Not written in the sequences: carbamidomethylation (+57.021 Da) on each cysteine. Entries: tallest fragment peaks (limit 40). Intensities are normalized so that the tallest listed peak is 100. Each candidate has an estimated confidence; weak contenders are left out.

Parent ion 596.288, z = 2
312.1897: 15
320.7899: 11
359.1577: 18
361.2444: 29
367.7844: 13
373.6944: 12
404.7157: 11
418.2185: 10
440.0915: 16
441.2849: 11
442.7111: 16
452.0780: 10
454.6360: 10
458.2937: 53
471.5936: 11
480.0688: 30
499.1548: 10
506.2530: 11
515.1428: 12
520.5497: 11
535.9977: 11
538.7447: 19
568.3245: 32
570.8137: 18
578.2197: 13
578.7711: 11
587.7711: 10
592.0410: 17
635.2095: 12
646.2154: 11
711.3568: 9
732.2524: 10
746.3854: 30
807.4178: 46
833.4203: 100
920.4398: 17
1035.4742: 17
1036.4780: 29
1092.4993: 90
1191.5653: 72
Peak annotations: [(361.2444, "y3"), (458.2937, "y4"), (746.3854, "y6"), (373.6944, "y6 2+"), (833.4203, "y7"), (920.4398, "y8"), (1035.4742, "y9"), (1092.4993, "y10"), (359.1577, "b4"), (587.7711, "precursor-NH3 2+"), (1191.5653, "precursor"), (312.1897, "PTI internal")]
Putative IDs:
1. VGDSSCQPTIK (99%)
Molecular formula: C48H82N14O19S; Calculated monoisotopic mass: 1190.5601 Da; Explained intensity: 52%; Cleavages seen: 7 of 10; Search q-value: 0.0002; Precursor neutral mass: 1190.561 Da

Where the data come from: Sample origin: Bos taurus. Protein cleavage by trypsin. Note that the instrument was timsTOF.